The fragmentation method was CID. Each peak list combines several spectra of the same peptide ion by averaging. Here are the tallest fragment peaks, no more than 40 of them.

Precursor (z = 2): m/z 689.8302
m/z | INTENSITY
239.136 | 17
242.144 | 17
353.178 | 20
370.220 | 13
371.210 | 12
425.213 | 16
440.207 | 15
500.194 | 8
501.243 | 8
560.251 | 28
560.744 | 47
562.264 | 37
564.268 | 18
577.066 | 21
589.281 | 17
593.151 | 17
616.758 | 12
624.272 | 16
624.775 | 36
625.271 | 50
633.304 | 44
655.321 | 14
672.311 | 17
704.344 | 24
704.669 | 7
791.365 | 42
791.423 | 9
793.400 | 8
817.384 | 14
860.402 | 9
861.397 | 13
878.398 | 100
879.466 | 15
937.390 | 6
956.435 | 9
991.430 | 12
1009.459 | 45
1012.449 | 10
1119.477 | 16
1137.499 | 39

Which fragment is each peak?
mz,ion
425.213,y3 +SYR
562.264,y4 +H
633.304,y5 +A
704.344,y6 +A
791.365,y7 +S
878.398,y8 +S
1009.459,y9 +M
1137.499,y10 +Q
242.144,b2 +LQ
501.243,b4 +QM
817.384,b8
860.402,y8-H2O
861.397,y8-NH3
991.430,y9-H2O
1119.477,y10-H2O
560.251,y10-H2O 2+
560.744,y10-NH3 2+
624.272,y11-H2O 2+
624.775,y11-NH3 2+
353.178,b3-NH3
937.390,b9-NH3
625.271,y11-NH3 2+ isotope

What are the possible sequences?
1. LQQMSSAAHSYR (99%)

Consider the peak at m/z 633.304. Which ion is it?
That peak, m/z 633.304, is y5: the last 5 residues (AHSYR), charge 1+.

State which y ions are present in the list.
y3, y4, y5, y6, y7, y8, y9 and y10.

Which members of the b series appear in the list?
b2, b4 and b8.